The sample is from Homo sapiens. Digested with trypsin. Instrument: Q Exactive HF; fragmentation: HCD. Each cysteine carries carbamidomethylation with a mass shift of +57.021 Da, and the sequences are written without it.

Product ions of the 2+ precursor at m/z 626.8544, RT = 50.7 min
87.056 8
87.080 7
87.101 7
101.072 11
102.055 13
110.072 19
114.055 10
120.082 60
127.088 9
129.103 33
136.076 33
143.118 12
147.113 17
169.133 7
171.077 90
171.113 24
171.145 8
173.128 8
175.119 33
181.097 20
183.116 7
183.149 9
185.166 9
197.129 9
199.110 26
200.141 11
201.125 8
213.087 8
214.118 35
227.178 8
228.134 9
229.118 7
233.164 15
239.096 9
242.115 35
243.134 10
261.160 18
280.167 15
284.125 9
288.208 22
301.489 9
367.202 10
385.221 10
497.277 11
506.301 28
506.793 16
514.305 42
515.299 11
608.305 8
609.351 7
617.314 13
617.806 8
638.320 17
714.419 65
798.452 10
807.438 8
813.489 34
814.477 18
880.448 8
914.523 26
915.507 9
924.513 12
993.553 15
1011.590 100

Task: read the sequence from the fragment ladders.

The precursor has m/z 626.8544 and charge 2+, which gives a neutral mass of 1251.694 Da.

Start at 19.018 (water plus a proton) and follow the y series from the C-terminus:
y1 175.119: +156.101 = R
y2 288.208: +113.089 = L/I
y4 514.305: +226.097 = a gap, perhaps E + P
y6 714.419: +200.114 = a gap, perhaps L/I + S, or T + V
y7 813.489: +99.070 = V
y8 914.523: +101.034 = T
y9 1011.590: +97.067 = P
The whole peptide (MH+) lies 241.11 above the last y ion, matching a stretch that the mass alone does not identify

b series read N-terminus first; origin at a proton (1.007):
b1 114.055: +113.048 = A with the terminal +42.01
b2 171.077: +57.022 = G
b3 242.115: +71.038 = A

So far the sequence reads [+42.0106]-AGAPTV[gap 200.114][gap 226.097]LR, with masses in place of the unread parts. Mass does not tell L from I, so L stands for either.

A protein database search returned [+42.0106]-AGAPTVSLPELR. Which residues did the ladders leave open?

- SL: calculated 200.116, observed 200.114
- PE: calculated 226.095, observed 226.097
Calculated mass 1251.682 Da; observed 1251.694 Da.

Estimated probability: 99%
Marked peaks: immonium E at 102.055; b1 at 114.055; b2 at 171.077; internal-PT-28 at 171.113; internal-TV-28 at 173.128; y1 at 175.119; internal-PT-18 at 181.097; internal-PT at 199.110; internal-TV at 201.125; a3 at 214.118; b3 at 242.115; internal-EL at 243.134; y2 at 288.208; y4-17 at 497.277; y9^2+ at 506.301; y4 at 514.305; b7-18 at 608.305; y6 at 714.419; y7 at 813.489; y8 at 914.523; y9 at 1011.590